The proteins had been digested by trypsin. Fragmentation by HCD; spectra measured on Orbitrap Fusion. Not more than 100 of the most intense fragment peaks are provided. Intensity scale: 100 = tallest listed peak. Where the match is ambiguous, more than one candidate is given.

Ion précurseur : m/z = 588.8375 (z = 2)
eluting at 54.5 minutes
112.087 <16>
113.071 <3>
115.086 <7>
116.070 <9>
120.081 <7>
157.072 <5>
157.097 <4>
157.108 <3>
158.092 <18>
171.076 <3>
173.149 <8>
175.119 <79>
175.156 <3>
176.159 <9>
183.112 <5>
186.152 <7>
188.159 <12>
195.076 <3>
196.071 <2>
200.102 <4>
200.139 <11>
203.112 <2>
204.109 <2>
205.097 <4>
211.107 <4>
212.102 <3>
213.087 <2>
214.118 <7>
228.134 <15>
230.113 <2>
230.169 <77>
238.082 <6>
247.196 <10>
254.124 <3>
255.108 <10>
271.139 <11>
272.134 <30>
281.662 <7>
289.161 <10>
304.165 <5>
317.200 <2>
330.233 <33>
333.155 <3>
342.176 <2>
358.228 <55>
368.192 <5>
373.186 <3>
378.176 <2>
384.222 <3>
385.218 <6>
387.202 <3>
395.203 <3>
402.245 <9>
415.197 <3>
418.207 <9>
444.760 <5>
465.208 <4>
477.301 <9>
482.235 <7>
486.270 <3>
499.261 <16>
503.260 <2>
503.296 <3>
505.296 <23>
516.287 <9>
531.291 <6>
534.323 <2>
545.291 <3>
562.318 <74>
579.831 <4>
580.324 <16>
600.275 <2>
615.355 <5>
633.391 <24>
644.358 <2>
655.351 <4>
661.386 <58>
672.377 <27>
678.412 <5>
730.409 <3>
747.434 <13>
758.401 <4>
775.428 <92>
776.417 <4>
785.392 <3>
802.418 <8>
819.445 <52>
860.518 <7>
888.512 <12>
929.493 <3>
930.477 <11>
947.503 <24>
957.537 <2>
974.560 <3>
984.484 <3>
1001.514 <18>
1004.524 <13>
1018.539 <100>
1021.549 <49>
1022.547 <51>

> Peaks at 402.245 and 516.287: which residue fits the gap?
Taking the difference yields 114.042, in agreement with asparagine (N), residue mass 114.043.

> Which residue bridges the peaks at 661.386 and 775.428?
The step is 114.042; asparagine (N) has residue mass 114.043 and matches it.

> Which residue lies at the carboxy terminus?
Residue: arginine (R).

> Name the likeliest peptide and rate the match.
- [TMT6plex]-QFGVNLNR [0.99]

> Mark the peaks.
Imm-R-NH3 112.087; Imm-F 120.081; int. GV 157.097; y1-H2O+ 157.108; y1-NH3+ 158.092; y1+ 175.119; int. NL-CO 200.139; int. FG 205.097; int. VN 214.118; int. NL 228.134; tag ion 230.169; int. GVN 271.139; y2-NH3+ 272.134; y2+ 289.161; int. FGV 304.165; a1+ 330.233; int. NLN 342.176; b1+ 358.228; int. GVNL 384.222; y3-NH3+ 385.218; y3+ 402.245; int. FGVN 418.207; a2+ 477.301; y4-NH3+ 499.261; b2+ 505.296; y4+ 516.287; a3+ 534.323; b3-NH3+ 545.291; b3+ 562.318; precursor-H2O++ 579.831; precursor-NH3++ 580.324; y5+ 615.355; a4+ 633.391; b4-NH3+ 644.358; y6-NH3+ 655.351; b4+ 661.386; y6+ 672.377; a5+ 747.434; b5-NH3+ 758.401; b5+ 775.428; y7-NH3+ 802.418; y7+ 819.445; a6+ 860.518; b6+ 888.512

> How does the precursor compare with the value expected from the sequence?
The calculated m/z is 588.8380, so the error is -0.8 ppm.

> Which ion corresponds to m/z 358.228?
What appears at m/z 358.228 is b1+, namely the first residue (Q), charge 1+.

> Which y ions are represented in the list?
y1, y2, y3, y4, y5, y6 and y7.